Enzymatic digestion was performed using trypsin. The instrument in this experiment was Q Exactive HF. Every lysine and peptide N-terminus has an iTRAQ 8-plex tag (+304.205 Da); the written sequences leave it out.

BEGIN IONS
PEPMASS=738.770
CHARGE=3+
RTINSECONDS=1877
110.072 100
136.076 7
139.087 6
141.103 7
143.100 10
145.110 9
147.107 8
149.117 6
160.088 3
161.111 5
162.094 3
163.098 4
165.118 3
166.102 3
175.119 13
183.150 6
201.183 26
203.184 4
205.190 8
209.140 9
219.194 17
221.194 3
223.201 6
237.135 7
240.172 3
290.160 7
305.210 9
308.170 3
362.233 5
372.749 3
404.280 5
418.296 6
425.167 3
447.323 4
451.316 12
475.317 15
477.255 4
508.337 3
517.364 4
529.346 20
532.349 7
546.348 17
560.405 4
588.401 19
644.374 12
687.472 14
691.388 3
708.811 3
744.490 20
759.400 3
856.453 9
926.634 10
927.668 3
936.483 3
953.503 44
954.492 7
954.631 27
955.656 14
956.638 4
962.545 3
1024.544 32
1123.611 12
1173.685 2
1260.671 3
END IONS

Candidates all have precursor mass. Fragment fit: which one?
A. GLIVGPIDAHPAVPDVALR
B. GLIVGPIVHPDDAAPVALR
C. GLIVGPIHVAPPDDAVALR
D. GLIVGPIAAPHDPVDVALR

GLIVGPIHVAPPDDAVALR, option C. b and y ions with a match: 8 for A, 9 for B, 17 for C and 8 for D.

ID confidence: 99%
Fragment ions: {"110.072": "H immonium", "953.503": "y9", "1024.544": "y10", "954.631": "b7", "744.490": "b5", "529.346": "y5", "588.401": "b3", "546.348": "b8++", "475.317": "b2", "687.472": "b4", "175.119": "y1", "1123.611": "y11", "644.374": "y6", "926.634": "a7", "856.453": "y8", "305.210": "whole tag", "209.140": "int HV-CO", "237.135": "int HV", "362.233": "b1", "560.405": "a3", "477.255": "y9++", "447.323": "a2", "425.167": "int PPDD", "308.170": "int HVA", "759.400": "y7", "1260.671": "y12", "936.483": "y9-NH3"}